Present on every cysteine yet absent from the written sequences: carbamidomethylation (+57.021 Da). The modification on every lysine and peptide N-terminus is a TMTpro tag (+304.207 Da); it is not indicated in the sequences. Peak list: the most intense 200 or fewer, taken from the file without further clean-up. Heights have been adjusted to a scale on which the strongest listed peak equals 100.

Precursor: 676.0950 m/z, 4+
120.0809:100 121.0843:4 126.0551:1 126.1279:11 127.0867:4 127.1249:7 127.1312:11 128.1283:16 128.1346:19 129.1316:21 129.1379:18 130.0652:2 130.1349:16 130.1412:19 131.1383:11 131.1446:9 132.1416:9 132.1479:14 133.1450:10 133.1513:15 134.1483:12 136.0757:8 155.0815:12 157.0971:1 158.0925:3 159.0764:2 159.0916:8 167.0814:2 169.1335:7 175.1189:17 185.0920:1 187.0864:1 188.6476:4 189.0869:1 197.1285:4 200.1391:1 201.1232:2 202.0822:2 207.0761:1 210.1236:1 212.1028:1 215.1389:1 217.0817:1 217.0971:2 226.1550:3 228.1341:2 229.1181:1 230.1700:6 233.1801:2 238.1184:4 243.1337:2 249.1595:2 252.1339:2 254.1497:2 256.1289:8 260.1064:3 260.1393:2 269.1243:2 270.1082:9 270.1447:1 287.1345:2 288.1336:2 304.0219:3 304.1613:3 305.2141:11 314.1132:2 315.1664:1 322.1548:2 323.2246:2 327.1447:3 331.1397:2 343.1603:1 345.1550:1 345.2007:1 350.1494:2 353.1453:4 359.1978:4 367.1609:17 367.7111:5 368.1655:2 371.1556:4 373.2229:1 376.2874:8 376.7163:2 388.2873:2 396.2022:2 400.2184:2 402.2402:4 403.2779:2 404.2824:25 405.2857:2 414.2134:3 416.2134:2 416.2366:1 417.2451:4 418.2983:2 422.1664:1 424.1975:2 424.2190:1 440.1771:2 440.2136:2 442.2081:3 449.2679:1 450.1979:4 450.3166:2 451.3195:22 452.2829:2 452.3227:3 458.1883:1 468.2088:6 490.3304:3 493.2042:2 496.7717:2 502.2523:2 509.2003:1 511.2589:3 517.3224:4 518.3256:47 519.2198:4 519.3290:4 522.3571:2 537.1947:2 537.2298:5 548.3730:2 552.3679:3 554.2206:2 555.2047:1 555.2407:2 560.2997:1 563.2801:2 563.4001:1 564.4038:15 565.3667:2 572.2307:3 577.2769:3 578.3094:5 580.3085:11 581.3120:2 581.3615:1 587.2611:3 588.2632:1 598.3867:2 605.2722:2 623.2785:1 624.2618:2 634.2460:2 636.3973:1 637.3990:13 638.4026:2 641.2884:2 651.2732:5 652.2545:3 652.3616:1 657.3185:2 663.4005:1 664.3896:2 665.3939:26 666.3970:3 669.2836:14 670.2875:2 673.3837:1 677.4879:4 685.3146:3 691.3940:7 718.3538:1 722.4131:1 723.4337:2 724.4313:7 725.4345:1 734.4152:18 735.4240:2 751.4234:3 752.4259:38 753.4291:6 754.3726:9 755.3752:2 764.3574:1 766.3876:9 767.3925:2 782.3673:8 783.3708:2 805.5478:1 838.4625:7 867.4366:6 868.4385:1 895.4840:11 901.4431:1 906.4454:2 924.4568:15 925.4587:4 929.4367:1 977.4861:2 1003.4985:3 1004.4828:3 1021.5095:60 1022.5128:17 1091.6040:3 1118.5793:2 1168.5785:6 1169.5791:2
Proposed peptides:
1. VNFSPPGDTSNLFPGTWYLER (99%)
Molecular formula: C119[13C]7H182N28[15N]2O36; Monoisotopic mass: 2700.3509 Da; Mass error: +0.0 ppm; Explained intensity: 73%; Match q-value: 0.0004; From protein: Hydroxymethylglutaryl-CoA synthase, mitochondrial (Hmgcs2, P22791); Taxon: Rattus norvegicus; Residues the ladder does not order: P5-D8, T9-L12
Annotation: 175.1189 = y1 | 304.1613 = y2 | 417.2451 = y3 | 580.3085 = y4 | 766.3876 = y5 | 867.4366 = y6 | 924.4568 = y7 | 1021.5095 = y8 | 511.2589 = y8++ | 1168.5785 = y9 | 404.2824 = b1 | 518.3256 = b2 | 665.3939 = b3 | 752.4259 = b4 | 1118.5793 = b8 | 158.0925 = y1-NH3 | 287.1345 = y2-NH3 | 400.2184 = y3-NH3 | 563.2801 = y4-NH3 | 906.4454 = y7-H2O | 1003.4985 = y8-H2O | 1004.4828 = y8-NH3 | 502.2523 = y8-H2O++ | 734.4152 = b4-H2O | 376.2874 = a1 | 490.3304 = a2 | 637.3990 = a3 | 724.4313 = a4 | 127.0867 = int(PG-CO) | 155.0815 = int(PG) | 157.0971 = int(SP-CO) | 159.0764 = int(GT) | 167.0814 = int(SP-H2O) | 185.0920 = int(SP) | 189.0869 = int(TS) | 200.1391 = int(NL-CO) | 202.0822 = int(SN) | 215.1389 = int(LE-CO) | 217.0817 = int(DT) | 228.1341 = int(NL) | 238.1184 = int(PGT-H2O) | 243.1337 = int(LE) | 252.1339 = int(PPG) | 256.1289 = int(PGT) | 260.1393 = int(TW-CO) | 270.1082 = int(PGD) | 288.1336 = int(TW) | 315.1664 = int(SNL) | 322.1548 = int(WY-CO) | 327.1447 = int(GTW-H2O) | 345.1550 = int(GTW) | 350.1494 = int(WY) | 367.1609 = int(PPGD) | 371.1556 = int(PGDT) | 416.2134 = int(TSNL) | 442.2081 = int(PGTW) | 458.1883 = int(PGDTS) | 468.2088 = int(PPGDT) | 555.2407 = int(PPGDTS) | 572.2307 = int(PGDTSN) | 605.2722 = int(PGTWY) | 718.3538 = int(PGTWYL) | 120.0809 = imm. F | 136.0757 = imm. Y | 159.0916 = imm. W | 305.2141 = intact tag | 126.1279 = reporter ion | 127.1249 = reporter ion | 127.1312 = reporter ion | 128.1283 = reporter ion | 128.1346 = reporter ion | 129.1316 = reporter ion | 129.1379 = reporter ion | 130.1349 = reporter ion | 130.1412 = reporter ion | 131.1383 = reporter ion | 131.1446 = reporter ion | 132.1416 = reporter ion | 132.1479 = reporter ion | 133.1450 = reporter ion | 133.1513 = reporter ion | 134.1483 = reporter ion | 121.0843 = imm. F 13C | 368.1655 = int(PPGD) 13C | 405.2857 = b1 13C | 519.3290 = b2 13C | 581.3120 = y4 13C | 638.4026 = a3 13C | 666.3970 = b3 13C | 725.4345 = a4 13C | 735.4240 = b4-H2O 13C | 753.4291 = b4 13C | 767.3925 = y5 13C | 868.4385 = y6 13C | 925.4587 = y7 13C | 1022.5128 = y8 13C | 1169.5791 = y9 13C

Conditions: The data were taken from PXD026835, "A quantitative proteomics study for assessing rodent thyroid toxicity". The specimen is from Rattus norvegicus. Conditions of this sample: strain: Wistar (RjHan:WI), male; material: liver; fraction: 1. The protease used was trypsin. Spectra were recorded on Q Exactive HF using HCD fragmentation.